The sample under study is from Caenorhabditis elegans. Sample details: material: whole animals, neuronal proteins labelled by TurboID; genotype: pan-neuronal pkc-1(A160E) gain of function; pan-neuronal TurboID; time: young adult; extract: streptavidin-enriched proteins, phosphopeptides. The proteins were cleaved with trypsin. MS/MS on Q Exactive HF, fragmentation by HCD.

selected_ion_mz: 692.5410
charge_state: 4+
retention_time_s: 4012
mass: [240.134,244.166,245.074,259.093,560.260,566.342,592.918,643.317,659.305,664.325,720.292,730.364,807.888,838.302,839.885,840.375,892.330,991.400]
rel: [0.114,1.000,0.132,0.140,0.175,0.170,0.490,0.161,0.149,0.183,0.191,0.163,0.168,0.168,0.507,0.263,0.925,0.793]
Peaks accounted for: 664.33: y5, 592.92: y14+++, 720.29: b6, 892.33: b8 +DG, 991.40: b9 +V, 566.34: y5-H3PO4, 659.31: y11-H3PO4++, 839.89: y14-H3PO4++, 245.07: int(ED)
Candidate peptides:
* KMEDSEDGVPTYC[+57.0215]SNDM[+15.9949]KPS[+79.9663]PKR, probability 0.60
* anything else, probability 0.40